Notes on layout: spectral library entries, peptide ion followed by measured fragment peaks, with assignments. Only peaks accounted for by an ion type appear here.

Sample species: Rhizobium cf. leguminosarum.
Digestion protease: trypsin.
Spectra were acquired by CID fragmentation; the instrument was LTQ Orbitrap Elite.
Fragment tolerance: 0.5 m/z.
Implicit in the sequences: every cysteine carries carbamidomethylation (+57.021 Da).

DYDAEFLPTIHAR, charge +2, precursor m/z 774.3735
383.02; 82 "y3"
384.00; 15 "y3 iso1"
393.99; 48 "b3"
394.94; 12 "b3 iso1"
465.01; 36 "b4"
496.20; 27 "y4"
542.31; 21 "y9(2+)"
576.11; 55 "b5-H2O"
577.81; 65 "y10(2+)"
594.11; 71 "b5"
595.05; 24 "b5 iso1"
597.21; 33 "y5"
626.26; 21 "y11-H2O(2+)"
635.34; 44 "y11(2+)"
694.34; 1000 "y6"
695.34; 245 "y6 iso1"
716.72; 56 "y12(2+)"
723.18; 31 "b6-H2O"
741.18; 126 "b6"
742.18; 45 "b6 iso1"
807.37; 279 "y7"
808.37; 86 "y7 iso1"
836.20; 46 "b7-H2O"
837.27; 16 "b7-H2O iso1"
854.22; 181 "b7"
855.28; 52 "b7 iso1"
954.51; 278 "y8"
955.39; 126 "y8 iso1"
1083.53; 100 "y9"
1084.52; 48 "y9 iso1"
1147.38; 21 "b10-H2O"
1148.38; 16 "b10-H2O iso1"
1269.61; 20 "y11"
1302.46; 23 "b11"
1373.55; 22 "b12"
Confidence in the match: 0.99

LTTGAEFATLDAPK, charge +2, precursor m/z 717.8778
426.15; 142 "b5-H2O"
430.09; 253 "y4"
444.18; 58 "b5"
487.20; 362 "y9-H2O(2+)"
543.26; 187 "y5"
555.16; 261 "b6-H2O"
573.20; 167 "b6"
601.76; 1000 "y12-H2O(2+)"
610.82; 878 "y12(2+)"
644.28; 457 "y6"
645.22; 110 "y6 iso1"
661.27; 183 "y13(2+)"
697.40; 92 "y7-H2O"
702.37; 164 "b7-H2O"
703.43; 55 "b7-H2O iso1"
708.97; 399 "parent-H2O(2+)"
773.35; 180 "b8-H2O"
791.30; 106 "b8"
844.42; 58 "y8-H2O"
862.45; 761 "y8"
863.32; 192 "y8 iso1"
874.36; 58 "b9-H2O"
892.37; 87 "b9"
973.43; 61 "y9-H2O"
987.56; 96 "b10-H2O"
988.60; 53 "b10-H2O iso1"
991.52; 802 "y9"
992.44; 263 "y9 iso1"
1005.54; 101 "b10"
1006.47; 69 "b10 iso1"
1062.54; 247 "y10"
1063.48; 100 "y10 iso1"
1119.57; 417 "y11"
1120.55; 406 "b11"
1121.53; 136 "b11 iso1"
1173.57; 118 "b12-H2O"
1174.46; 70 "b12-H2O iso1"
1191.68; 230 "b12"
1192.66; 66 "b12 iso1"
1220.56; 500 "y12"
1221.62; 149 "y12 iso1"
Confidence in the match: 0.99

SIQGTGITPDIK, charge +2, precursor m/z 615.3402
260.02; 146 "y2"
329.00; 150 "b3"
386.02; 38 "b4"
469.01; 122 "b5-H2O"
472.11; 490 "y4"
473.10; 89 "y4 iso1"
487.09; 106 "b5"
506.15; 456 "y10-H2O(2+)"
515.10; 995 "y10(2+)"
544.10; 36 "b6"
573.18; 564 "y5"
574.10; 90 "y5 iso1"
606.17; 1000 "parent-H2O(2+)"
639.19; 144 "b7-H2O"
640.05; 43 "b7-H2O iso1"
657.19; 148 "b7"
658.11; 29 "b7 iso1"
686.27; 111 "y6"
687.29; 41 "y6 iso1"
740.22; 193 "b8-H2O"
743.24; 421 "y7"
744.29; 116 "y7 iso1"
758.20; 217 "b8"
759.27; 57 "b8 iso1"
844.33; 108 "y8"
845.30; 34 "y8 iso1"
883.28; 85 "y9-H2O"
901.29; 449 "y9"
902.34; 179 "y9 iso1"
952.36; 72 "b10-H2O"
970.34; 63 "b10"
1012.40; 48 "y10-NH3"
1013.22; 22 "y10-NH3 iso1"
1029.39; 169 "y10"
1030.39; 63 "y10 iso1"
1083.42; 73 "b11"
1084.41; 32 "b11 iso1"
Confidence in the match: 0.99

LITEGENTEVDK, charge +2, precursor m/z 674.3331
226.97; 82 "b2"
261.93; 116 "y2"
361.09; 50 "y3"
473.09; 170 "y4-NH3"
490.10; 46 "y4"
561.17; 358 "y10(2+)"
625.20; 491 "b6-H2O"
643.19; 553 "b6"
644.13; 160 "b6 iso1"
665.64; 1000 "parent-H2O(2+)"
705.27; 67 "y6"
834.34; 96 "y7"
835.33; 49 "y7 iso1"
891.35; 349 "y8"
892.33; 184 "y8 iso1"
987.45; 49 "b9"
1020.36; 163 "y9"
1021.35; 65 "y9 iso1"
1069.37; 55 "b10-NH3"
1086.47; 44 "b10"
1121.40; 717 "y10"
1122.40; 415 "y10 iso1"
Confidence in the match: 0.99